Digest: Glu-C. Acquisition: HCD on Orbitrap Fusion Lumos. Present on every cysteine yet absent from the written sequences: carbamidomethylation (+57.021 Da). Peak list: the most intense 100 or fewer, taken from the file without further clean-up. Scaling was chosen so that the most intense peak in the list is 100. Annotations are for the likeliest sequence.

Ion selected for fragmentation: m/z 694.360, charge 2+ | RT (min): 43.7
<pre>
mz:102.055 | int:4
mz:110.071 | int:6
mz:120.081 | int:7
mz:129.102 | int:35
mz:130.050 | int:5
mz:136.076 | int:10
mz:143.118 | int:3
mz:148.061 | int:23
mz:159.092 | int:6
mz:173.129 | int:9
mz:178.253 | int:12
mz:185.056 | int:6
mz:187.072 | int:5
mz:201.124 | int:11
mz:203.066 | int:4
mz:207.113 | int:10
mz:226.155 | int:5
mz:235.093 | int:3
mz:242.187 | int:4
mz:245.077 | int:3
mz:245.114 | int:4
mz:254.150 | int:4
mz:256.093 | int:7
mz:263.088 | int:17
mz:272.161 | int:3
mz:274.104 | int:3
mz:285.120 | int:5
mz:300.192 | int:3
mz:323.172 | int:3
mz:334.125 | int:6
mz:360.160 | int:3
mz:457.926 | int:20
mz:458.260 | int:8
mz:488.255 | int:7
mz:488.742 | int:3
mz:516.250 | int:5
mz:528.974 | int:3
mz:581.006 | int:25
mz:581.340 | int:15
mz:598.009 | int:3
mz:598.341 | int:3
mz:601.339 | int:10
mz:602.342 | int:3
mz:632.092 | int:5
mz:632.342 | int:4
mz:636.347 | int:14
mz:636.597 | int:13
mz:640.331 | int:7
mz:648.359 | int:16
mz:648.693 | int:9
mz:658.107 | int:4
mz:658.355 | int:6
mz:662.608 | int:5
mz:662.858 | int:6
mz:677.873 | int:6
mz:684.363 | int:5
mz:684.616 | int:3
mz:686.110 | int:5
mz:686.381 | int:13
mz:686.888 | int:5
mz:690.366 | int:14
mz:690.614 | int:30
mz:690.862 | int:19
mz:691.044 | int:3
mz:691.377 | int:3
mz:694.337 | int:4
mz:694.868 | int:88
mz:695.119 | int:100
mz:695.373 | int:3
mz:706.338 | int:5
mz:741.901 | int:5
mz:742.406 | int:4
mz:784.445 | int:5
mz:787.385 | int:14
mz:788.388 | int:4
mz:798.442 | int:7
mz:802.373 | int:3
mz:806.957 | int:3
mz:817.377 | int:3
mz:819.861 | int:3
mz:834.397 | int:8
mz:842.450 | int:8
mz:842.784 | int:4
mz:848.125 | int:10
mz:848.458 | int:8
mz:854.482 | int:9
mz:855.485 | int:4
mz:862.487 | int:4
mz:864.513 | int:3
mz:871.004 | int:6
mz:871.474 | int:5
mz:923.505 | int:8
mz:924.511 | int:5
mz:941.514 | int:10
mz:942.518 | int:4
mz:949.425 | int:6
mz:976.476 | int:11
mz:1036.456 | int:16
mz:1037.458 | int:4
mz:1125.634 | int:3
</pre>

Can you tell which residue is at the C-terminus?
That is glutamate (E).

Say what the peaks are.
102.055 (Imm-E) | 130.050 (y(1)-18) | 148.061 (y(1)) | 242.187 (b(2)) | 245.077 (y(2)-18) | 263.088 (y(2)) | 334.125 (y(3)) | 488.255 (b(4)) | 601.339 (b(5)) | 602.342 (b(5) M+1) | 787.385 (y(8)) | 788.388 (y(8) M+1) | 854.482 (b(8)) | 855.485 (b(8) M+1) | 923.505 (b(9)-18) | 924.511 (b(9)-18 M+1) | 941.514 (b(9)) | 942.518 (b(9) M+1) | 1125.634 (b(11))

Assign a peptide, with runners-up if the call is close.
LKMDLPGVSIADE (prob. 99%)

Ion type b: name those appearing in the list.
b2, b4, b5, b8, b9 and b11.

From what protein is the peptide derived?
pre-rRNA 2'-O-ribose RNA methyltransferase FTSJ3 (FTSJ3, Q8IY81), residues 403 to 415.